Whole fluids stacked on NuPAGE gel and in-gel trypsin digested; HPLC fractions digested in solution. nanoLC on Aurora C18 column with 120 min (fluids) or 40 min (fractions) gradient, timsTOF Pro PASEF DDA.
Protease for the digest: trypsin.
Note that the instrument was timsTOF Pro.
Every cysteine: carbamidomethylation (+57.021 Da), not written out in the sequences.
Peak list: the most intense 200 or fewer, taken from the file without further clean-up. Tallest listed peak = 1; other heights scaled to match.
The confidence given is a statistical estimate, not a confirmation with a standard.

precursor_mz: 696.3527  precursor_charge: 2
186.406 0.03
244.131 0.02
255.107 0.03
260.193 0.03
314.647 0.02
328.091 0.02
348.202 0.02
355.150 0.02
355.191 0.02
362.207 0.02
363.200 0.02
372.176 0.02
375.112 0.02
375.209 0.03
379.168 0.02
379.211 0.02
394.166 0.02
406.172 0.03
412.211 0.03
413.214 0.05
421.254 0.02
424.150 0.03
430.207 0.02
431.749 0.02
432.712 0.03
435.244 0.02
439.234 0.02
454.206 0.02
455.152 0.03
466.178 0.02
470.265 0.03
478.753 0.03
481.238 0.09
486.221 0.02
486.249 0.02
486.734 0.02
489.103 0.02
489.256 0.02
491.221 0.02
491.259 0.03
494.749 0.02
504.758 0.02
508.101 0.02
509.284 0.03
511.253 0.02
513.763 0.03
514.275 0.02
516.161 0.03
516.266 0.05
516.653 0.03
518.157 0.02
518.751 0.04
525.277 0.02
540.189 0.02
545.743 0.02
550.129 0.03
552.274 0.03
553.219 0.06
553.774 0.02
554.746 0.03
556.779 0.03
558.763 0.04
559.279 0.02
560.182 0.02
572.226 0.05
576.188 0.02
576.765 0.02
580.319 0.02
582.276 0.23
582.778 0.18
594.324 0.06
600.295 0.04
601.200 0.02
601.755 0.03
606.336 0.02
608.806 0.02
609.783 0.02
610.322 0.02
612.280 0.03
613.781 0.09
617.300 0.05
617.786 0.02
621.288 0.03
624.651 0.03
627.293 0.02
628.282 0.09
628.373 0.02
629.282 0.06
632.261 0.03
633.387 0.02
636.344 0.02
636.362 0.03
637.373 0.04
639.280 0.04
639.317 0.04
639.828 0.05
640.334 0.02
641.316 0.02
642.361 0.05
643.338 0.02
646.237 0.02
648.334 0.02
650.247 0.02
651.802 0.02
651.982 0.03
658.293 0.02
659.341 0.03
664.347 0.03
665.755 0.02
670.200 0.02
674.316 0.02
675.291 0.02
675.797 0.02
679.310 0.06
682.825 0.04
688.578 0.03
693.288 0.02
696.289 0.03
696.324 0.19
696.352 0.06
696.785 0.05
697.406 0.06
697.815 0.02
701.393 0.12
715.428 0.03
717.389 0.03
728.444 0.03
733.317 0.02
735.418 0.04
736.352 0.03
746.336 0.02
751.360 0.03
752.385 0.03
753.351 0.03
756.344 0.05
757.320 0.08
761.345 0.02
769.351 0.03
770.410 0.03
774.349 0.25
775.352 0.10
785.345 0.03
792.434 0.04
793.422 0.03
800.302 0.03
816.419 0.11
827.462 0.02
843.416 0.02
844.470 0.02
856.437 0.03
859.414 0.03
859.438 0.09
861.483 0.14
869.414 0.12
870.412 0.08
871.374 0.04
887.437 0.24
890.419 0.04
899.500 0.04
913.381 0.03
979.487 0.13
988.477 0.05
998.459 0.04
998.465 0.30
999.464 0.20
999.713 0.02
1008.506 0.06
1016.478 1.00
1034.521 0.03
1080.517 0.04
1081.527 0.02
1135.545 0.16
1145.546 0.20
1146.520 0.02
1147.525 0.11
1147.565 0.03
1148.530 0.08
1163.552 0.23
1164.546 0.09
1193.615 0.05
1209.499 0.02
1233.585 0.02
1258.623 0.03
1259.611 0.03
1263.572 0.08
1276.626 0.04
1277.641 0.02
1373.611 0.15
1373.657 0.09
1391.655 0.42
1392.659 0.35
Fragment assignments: b3 +QHL 379.211, b4 +H 516.266, b6 +EE 774.349, b7 +L 887.437, b8 +E 1016.478, b9 +F 1163.552, b9^2+ 582.276, b10 +L 1276.626, b5-H2O 627.293, b5-NH3 628.282, b5-NH3^2+ 314.647, b6-H2O 756.344, b6-NH3 757.320, b6-NH3^2+ 379.168, b7-H2O 869.414, b8-H2O 998.465, b9-H2O 1145.546, b9-NH3 1146.520, b10-H2O 1258.623, b10-NH3 1259.611, a7 859.438, a8 988.477, a9 1135.545, prec^2+ 696.352, int. EEL 372.176, b9^2+ M+1 582.778, b5-NH3 M+1 629.282, b6 M+1 775.352, b7-H2O M+1 870.412, b8-H2O M+1 999.464, b9 M+1 1164.546
Match: QHLHEELEFLP
ID confidence: 98%
Formula: C64H94N16O19
Theoretical neutral mass: 1390.6881 Da
Error: +2.0 ppm
Matched intensity: 40%
Cleavages seen: 7 of 10
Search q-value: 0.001